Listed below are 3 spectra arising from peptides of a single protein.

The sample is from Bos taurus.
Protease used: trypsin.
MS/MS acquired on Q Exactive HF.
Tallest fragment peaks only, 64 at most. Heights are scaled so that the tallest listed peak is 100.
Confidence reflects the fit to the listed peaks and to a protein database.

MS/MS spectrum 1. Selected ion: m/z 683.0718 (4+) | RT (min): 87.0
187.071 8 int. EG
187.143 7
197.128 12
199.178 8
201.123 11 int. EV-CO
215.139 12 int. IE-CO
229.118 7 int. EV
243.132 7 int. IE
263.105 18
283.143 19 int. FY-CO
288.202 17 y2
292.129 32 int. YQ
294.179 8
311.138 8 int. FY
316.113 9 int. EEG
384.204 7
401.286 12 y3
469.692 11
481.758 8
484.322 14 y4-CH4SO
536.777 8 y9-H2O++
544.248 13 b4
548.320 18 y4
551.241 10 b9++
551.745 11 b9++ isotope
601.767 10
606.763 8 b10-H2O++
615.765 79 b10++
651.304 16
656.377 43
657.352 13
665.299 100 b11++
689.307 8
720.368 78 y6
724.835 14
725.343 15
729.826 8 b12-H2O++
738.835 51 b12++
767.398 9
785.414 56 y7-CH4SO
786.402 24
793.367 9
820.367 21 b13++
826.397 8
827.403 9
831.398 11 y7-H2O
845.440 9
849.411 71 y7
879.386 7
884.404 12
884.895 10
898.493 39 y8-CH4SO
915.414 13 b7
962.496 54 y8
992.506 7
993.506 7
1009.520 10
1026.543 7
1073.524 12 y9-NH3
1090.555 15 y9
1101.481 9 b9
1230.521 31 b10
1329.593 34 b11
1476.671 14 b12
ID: KDYHIEEGEEVFYQLEGDM(+15.99)LLR - confident

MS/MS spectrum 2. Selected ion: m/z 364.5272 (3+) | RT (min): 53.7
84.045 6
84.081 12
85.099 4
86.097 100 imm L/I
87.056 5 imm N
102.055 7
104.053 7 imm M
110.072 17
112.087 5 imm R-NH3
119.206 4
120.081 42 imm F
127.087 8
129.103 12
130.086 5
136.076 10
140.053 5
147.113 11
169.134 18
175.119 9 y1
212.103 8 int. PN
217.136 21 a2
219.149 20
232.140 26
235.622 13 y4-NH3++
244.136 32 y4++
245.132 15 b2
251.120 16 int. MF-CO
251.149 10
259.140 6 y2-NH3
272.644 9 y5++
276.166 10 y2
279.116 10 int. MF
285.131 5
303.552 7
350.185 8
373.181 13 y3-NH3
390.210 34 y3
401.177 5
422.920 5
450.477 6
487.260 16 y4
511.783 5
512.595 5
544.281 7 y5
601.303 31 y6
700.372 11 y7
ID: IMFVGGPNTR - confident

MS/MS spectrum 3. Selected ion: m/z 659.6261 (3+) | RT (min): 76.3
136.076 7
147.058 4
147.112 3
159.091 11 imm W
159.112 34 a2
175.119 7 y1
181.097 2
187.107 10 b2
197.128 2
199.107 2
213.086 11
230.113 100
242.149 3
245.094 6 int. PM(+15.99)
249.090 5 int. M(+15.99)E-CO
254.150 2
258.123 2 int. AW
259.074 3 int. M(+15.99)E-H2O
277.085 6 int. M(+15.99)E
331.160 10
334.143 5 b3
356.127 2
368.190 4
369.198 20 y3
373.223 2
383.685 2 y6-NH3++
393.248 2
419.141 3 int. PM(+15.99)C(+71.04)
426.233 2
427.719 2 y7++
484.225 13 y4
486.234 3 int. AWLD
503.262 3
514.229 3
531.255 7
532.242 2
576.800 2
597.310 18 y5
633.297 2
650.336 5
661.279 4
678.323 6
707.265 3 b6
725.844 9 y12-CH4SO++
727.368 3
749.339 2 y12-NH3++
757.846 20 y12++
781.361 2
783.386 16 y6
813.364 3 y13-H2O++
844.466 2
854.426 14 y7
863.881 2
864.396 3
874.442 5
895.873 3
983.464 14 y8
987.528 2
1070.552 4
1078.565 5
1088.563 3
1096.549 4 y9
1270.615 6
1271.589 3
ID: SVM(+15.99)EPM(+15.99)C(+71.04)LEAWLDGHR - confident

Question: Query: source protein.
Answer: 3-hydroxyanthranilate 3,4-dioxygenase (HAAO, Q0VCA8).

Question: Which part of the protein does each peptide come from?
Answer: IMFVGGPNTR (34-43), KDYHIEEGEEVFYQLEGDMLLR (44-65), SVMEPMCLEAWLDGHR (176-191).

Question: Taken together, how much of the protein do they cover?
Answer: The sequence coverage is 48 of 286 residues, equal to 17%.